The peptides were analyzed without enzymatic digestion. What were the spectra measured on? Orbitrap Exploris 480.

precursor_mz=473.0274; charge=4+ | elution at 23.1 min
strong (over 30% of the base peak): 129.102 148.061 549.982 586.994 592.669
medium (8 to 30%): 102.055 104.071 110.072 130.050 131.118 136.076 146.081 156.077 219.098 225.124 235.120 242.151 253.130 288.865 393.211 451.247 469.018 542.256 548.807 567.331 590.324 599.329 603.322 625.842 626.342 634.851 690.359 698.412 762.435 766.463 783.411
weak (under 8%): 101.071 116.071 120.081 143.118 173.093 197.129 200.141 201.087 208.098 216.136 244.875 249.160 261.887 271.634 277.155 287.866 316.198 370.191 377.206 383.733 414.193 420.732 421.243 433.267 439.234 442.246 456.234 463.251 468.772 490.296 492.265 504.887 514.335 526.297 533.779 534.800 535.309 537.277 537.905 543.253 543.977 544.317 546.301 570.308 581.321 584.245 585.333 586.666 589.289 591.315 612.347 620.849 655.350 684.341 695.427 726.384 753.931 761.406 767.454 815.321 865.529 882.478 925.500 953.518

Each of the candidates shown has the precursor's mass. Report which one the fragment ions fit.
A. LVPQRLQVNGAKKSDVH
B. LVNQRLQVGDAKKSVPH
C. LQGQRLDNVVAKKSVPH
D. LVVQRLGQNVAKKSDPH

C: LQGQRLDNVVAKKSVPH. The number of matched b and y ions is 2 for A, 8 for B, 14 for C and 3 for D.

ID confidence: secure, 99%
Marked peaks: 549.982 = y15^3+ | 592.669 = y16^3+ | 156.077 = y1 | 253.130 = y2 | 110.072 = imm(H) | 242.151 = b2 | 766.463 = y7 | 225.124 = b2-NH3 | 235.120 = y2-H2O | 567.331 = y5 | 468.772 = prec-NH3^4+ | 101.071 = imm(Q) | 439.234 = y4 | 865.529 = y8 | 695.427 = y6 | 383.733 = y7^2+ | 433.267 = y8^2+ | 925.500 = b8 | 463.251 = b8^2+